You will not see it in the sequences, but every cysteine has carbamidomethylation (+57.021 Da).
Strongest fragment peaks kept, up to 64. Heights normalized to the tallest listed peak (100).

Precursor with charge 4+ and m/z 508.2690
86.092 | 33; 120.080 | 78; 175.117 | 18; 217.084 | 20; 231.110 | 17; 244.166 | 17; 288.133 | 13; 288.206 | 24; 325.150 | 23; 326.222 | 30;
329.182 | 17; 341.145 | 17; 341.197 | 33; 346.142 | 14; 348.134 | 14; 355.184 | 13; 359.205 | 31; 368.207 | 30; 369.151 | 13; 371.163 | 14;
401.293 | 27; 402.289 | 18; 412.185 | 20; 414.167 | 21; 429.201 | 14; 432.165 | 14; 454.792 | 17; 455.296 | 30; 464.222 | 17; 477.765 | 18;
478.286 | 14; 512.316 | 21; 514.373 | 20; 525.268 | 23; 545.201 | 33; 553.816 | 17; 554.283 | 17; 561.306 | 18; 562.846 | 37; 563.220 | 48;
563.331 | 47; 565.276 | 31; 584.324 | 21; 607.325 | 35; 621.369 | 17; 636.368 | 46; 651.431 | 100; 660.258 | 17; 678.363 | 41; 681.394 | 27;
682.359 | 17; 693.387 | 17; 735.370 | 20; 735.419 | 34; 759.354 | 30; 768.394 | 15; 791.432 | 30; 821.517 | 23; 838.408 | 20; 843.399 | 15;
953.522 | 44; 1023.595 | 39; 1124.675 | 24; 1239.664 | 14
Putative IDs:
1. TGEMSGPVFTDSGIHIILR [0.99]
Modifications: none
Cleavages seen: 11 of 18
Protein match: Peptidyl-prolyl cis-trans isomerase NIMA-interacting 1 (PIN1, Q13526)
Location: 143-161
Organism: Homo sapiens
Measured neutral mass: 2029.047 Da
Order taken from the database: T1-G6, S12-I14
Annotation: imm. F at 120.080, y1 at 175.117, y2 at 288.206, y5++ at 326.222, y3 at 401.293, y8++ at 454.792, y9++ at 512.316, y4 at 514.373, b6-H2O at 545.201, y10-H2O++ at 553.816, b6 at 563.220, y11++ at 636.368, y5 at 651.431, b7 at 660.258, b8 at 759.354, y9 at 1023.595, y10 at 1124.675

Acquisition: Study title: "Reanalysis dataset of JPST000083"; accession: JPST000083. The biological source of the sample is Homo sapiens. Sample details: strain: 414C2 induced pluripotent stem cell line; material: cells. The proteins underwent trypsin digestion. The spectra were recorded on TripleTOF 5600.